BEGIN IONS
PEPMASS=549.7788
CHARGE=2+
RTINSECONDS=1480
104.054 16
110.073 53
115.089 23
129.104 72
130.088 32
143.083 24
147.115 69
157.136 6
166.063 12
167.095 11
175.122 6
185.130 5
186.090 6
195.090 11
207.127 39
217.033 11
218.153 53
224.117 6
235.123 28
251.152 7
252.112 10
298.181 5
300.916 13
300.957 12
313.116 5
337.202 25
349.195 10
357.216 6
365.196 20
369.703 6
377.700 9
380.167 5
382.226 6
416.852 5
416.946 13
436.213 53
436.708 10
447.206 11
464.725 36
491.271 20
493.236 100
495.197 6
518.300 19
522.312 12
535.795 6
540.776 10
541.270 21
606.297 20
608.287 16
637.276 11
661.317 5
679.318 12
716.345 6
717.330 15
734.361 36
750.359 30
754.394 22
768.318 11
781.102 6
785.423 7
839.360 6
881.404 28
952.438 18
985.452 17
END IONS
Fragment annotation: 147.115: y1, 218.153: y2, 349.195: y3, 491.271: y5, 606.297: y6, 734.361: y7, 436.213: y8++, 464.725: y9++, 985.452: y10, 493.236: y10++, 365.196: b4, 608.287: b6, 679.318: b7, 750.359: b8, 881.404: b9, 952.438: b10, 129.104: y1-H2O, 130.088: y1-NH3, 716.345: y7-H2O, 717.330: y7-NH3, 661.317: b7-H2O, 337.202: a4, 540.776: parent-H2O++, 541.270: parent-NH3++, 115.089: internal-AA-CO, 143.083: internal-AA, 167.095: internal-GH-CO, 195.090: internal-GH, 252.112: internal-GGH, 104.054: imm(M), 110.073: imm(H)
Proposed sequence: IGGHQDAAMAK
Reliability: almost certain, 99%
Calculated mass: 1097.5288 Da
Matched intensity: 72%

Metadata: Recorded for this sample: material: bacterial cells; medium: meat simulation medium; time: exponential growth phase. The digestion used trypsin. Recorded with HCD fragmentation (instrument: Q Exactive HF-X).